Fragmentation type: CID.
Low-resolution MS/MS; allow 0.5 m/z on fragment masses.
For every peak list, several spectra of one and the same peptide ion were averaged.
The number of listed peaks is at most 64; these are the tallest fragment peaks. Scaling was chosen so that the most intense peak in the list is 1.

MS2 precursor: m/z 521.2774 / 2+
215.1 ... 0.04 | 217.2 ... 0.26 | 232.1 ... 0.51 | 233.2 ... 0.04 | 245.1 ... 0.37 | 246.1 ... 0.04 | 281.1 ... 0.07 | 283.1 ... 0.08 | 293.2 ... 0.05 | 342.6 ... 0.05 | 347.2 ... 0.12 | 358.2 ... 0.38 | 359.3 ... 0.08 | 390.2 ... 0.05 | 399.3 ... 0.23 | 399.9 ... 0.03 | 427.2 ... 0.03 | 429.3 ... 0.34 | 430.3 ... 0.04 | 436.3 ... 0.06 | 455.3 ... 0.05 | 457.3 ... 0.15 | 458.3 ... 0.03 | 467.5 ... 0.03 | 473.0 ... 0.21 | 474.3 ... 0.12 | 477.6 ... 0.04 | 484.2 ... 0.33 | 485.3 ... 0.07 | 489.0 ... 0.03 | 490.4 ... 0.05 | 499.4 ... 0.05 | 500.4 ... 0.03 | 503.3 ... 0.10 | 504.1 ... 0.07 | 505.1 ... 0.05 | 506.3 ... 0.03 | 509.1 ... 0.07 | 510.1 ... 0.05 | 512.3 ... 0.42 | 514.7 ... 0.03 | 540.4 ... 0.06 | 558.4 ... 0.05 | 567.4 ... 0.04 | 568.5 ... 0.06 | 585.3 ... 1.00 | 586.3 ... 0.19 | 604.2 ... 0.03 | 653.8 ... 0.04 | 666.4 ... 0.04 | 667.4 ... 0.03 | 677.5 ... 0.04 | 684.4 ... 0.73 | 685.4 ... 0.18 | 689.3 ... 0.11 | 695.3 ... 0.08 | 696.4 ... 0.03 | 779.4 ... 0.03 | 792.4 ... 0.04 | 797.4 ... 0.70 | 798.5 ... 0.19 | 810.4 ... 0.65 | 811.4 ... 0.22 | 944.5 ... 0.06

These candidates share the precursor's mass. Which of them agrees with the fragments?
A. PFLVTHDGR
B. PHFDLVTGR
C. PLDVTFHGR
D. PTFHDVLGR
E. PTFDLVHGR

Final answer: A, PFLVTHDGR. Count the b and y ions that match: 17 for A, 4 for B, 5 for C, 5 for D and 5 for E.

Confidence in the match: 99%
Interpreted peaks: 232.1 y2; 347.2 y3; 484.2 y4; 585.3 y5; 684.4 y6; 797.4 y7; 399.3 y7++; 944.5 y8; 473.0 y8++; 245.1 b2; 358.2 b3; 457.3 b4; 558.4 b5; 695.3 b6; 810.4 b7; 215.1 y2-NH3; 666.4 y6-H2O; 779.4 y7-H2O; 540.4 b5-H2O; 792.4 b7-H2O; 217.2 a2; 512.3 precursor-H2O++; 359.3 b3 13C; 458.3 b4 13C; 485.3 y4 13C; 586.3 y5 13C; 685.4 y6 13C; 696.4 b6 13C; 798.5 y7 13C; 811.4 b7 13C